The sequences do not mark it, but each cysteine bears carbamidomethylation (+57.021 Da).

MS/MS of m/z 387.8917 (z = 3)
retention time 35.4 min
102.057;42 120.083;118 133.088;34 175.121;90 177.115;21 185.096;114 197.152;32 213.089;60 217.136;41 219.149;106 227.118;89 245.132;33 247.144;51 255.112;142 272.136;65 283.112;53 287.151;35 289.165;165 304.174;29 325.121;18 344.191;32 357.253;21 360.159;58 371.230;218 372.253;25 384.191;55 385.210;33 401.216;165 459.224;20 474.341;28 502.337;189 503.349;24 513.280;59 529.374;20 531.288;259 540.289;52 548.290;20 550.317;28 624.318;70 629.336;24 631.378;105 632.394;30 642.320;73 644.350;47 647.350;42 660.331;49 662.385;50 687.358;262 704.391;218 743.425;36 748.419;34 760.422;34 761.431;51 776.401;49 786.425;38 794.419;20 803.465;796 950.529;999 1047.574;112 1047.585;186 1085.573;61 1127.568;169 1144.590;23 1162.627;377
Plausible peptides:
1) KFILEEINR (prob. 99%)
Mods: none
Error: -1.8 ppm
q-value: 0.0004
Stretches of unproven order: K1-L4
Annotated peaks: 531.288 y4, 502.337 b4, 289.165 y2, 120.083 imm. F, 631.378 b5, 175.121 y1, 642.320 y5-H2O, 272.136 y2-NH3, 513.280 y4-H2O, 660.331 y5, 760.422 b6, 474.341 a4

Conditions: Protease for the digest: trypsin.